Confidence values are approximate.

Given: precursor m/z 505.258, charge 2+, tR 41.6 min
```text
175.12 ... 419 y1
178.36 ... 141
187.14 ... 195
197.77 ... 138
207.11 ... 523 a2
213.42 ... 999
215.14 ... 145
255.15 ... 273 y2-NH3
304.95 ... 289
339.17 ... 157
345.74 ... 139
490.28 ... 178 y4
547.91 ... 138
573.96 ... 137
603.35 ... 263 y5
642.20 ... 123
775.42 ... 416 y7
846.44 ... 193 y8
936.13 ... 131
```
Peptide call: YAGDLAFPR
Match confidence: 99%
Competing matches: none in contention
Molecular formula: C47H68N12O13 | Calculated monoisotopic mass: 1008.5029 Da | Explained intensity: 45% | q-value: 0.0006 | Source protein: Enolase (eno, P9WNL1) | Precursor neutral mass: 1008.501 Da | Residues whose order the peaks leave open: G3-D4, A6-P8

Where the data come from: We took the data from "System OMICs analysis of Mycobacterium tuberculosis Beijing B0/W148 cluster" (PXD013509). Origin (species): Mycobacterium tuberculosis. Sample details: material: cells; medium: Middlebrook 7H9 with OADC; extract: whole-cell lysate, in-gel trypsin digest. The peptides come from proteins digested with trypsin. These spectra were measured on Q Exactive.